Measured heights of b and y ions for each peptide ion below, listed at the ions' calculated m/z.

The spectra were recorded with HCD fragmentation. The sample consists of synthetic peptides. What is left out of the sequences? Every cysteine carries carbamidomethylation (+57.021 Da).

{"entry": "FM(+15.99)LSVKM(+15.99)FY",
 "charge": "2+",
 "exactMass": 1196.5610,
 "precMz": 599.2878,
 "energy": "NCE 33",
 "peaks": [[182.081, 329, "y1"], [295.111, 1000, "b2"], [329.150, 188, "y2"], [408.195, 141, "b3"], [435.217, 33, "b7 2+"], [476.185, 163, "y3"], [495.227, 78, "b4"], [525.754, 19, "y8 2+"], [594.296, 46, "b5"], [604.280, 309, "y4"], [703.348, 126, "y5"], [722.391, 254, "b6"], [790.380, 286, "y6"], [869.426, 103, "b7"], [903.464, 427, "y7"], [1050.500, 47, "y8"]]}

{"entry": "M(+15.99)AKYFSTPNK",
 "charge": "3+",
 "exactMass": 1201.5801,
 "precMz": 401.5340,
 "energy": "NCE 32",
 "peaks": [[131.081, 114, "y2 2+"], [147.113, 263, "y1"], [174.091, 2, "b3 2+"], [179.608, 120, "y3 2+"], [219.080, 56, "b2"], [261.156, 300, "y2"], [347.175, 52, "b3"], [347.182, 52, "y6 2+"], [358.208, 1000, "y3"], [372.673, 8, "b6 2+"], [459.256, 166, "y4"], [492.761, 14, "y8 2+"], [528.280, 53, "y9 2+"], [546.288, 158, "y5"], [657.307, 41, "b5"], [693.357, 33, "y6"], [744.339, 14, "b6"], [845.386, 6, "b7"], [856.420, 28, "y7"]]}

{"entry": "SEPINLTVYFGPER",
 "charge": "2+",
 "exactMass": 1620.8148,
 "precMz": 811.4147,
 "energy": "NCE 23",
 "peaks": [[175.119, 13, "y1"], [217.082, 56, "b2"], [314.135, 47, "b3"], [401.214, 32, "y3"], [427.219, 37, "b4"], [458.236, 119, "y4"], [541.262, 27, "b5"], [605.304, 98, "y5"], [654.346, 100, "b6"], [703.377, 1000, "y12 2+"], [755.393, 23, "b7"], [768.367, 208, "y6"], [854.462, 39, "b8"], [867.436, 114, "y7"], [968.484, 265, "y8"], [1017.525, 15, "b9"], [1081.568, 93, "y9"], [1164.594, 15, "b10"], [1195.611, 143, "y10"], [1221.615, 8, "b11"], [1308.695, 18, "y11"], [1405.747, 51, "y12"]]}